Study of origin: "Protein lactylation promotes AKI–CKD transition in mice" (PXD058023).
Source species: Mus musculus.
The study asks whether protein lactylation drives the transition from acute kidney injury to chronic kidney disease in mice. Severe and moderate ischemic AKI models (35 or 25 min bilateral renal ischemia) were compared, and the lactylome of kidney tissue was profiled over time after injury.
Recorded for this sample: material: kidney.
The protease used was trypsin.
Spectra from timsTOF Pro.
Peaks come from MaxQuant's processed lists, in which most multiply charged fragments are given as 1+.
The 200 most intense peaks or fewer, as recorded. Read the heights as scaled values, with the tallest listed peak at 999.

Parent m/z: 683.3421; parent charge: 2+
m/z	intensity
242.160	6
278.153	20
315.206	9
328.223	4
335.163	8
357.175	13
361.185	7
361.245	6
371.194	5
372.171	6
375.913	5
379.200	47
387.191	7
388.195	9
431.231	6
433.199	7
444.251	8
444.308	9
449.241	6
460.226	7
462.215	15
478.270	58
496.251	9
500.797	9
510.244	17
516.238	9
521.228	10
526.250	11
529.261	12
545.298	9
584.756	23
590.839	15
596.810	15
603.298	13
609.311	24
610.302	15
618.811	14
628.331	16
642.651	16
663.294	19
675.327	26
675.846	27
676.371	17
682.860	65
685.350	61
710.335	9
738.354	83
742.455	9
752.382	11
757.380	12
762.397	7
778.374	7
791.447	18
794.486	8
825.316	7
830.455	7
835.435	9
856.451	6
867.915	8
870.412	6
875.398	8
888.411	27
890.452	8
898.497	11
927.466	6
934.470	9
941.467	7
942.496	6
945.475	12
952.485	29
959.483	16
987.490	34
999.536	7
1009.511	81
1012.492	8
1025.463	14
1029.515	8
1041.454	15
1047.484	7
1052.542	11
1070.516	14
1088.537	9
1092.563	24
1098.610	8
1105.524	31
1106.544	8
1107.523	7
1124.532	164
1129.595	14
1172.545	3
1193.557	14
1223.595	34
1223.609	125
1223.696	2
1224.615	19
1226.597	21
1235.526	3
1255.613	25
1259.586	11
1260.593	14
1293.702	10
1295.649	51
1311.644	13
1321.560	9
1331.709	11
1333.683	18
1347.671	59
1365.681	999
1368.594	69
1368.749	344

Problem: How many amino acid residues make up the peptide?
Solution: Peptide length = 12 residues.

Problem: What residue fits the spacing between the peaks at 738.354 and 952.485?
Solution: A residue mass of 214.132, that of lysine (K) with hydroxyisobutyrylation, matches the observed gap of 214.131.

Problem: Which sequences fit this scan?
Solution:
1) AAVDGK(+86.04)EMVTMK, probability 0.90

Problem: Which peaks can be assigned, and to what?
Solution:
278.153 → y_2+
357.175 → b_4+
361.185 → y_3-H2O+
379.200 → y_3+
387.191 → int DGK(+86.04)
478.270 → y_4+
496.251 → y_8-H2O++
603.298 → y_10-H2O++
609.311 → y_5+
628.331 → b_6+
738.354 → y_6+
757.380 → b_7+
870.412 → b_8-H2O+
888.411 → b_8+
934.470 → y_7-H2O+
952.485 → y_7+
959.483 → a_9+
987.490 → b_9+
1009.511 → y_8+
1070.516 → b_10-H2O+
1088.537 → b_10+
1106.544 → y_9-H2O+
1107.523 → y_9-NH3+
1124.532 → y_9+
1223.595 → y_10+
1365.681 → precursor+

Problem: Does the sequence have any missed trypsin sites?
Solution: No missed cleavages.

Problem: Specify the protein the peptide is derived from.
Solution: ATP-dependent zinc metalloprotease YME1L1 (Yme1l1, O88967), residues 499 to 510.

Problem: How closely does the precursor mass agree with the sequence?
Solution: Computed m/z 683.3413, giving +1.2 ppm error.

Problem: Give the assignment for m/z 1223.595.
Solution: m/z 1223.595 is y_10+: the last 10 residues (VDGKEMVTMK), charge 1+.